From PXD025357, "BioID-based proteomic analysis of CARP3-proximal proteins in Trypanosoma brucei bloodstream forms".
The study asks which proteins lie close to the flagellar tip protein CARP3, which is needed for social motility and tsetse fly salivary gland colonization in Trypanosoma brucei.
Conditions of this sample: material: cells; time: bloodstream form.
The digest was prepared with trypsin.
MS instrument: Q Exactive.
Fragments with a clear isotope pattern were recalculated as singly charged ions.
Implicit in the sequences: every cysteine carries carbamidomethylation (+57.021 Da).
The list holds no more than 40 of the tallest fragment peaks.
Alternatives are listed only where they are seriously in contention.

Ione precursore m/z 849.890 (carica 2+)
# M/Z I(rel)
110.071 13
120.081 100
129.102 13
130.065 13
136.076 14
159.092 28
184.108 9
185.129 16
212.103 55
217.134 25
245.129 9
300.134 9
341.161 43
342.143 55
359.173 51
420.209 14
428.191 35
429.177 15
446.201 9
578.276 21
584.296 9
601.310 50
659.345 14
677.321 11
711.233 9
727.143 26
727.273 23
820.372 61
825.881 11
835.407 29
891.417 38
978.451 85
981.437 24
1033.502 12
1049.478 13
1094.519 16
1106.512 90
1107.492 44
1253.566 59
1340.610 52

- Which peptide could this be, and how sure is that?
  NPFSFGASAGNASASGEK
Certainty: very strong, 99%
Also possible: nothing close

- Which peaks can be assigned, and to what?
  120.081 -> immonium F, 129.102 -> y1-H2O, 184.108 -> a2, 212.103 -> b2, 217.134 -> internal PF-CO, 245.129 -> internal PF, 341.161 -> b3-H2O, 342.143 -> b3-NH3, 359.173 -> b3, 420.209 -> y4, 428.191 -> b4-H2O, 429.177 -> b4-NH3, 446.201 -> b4, 578.276 -> y6, 820.372 -> y9, 891.417 -> y10, 978.451 -> y11, 1049.478 -> y12, 1106.512 -> y13, 1253.566 -> y14, 1340.610 -> y15

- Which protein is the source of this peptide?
  Uncharacterized protein (Tb03.3K10.170, Q57V68), residues 340 to 357.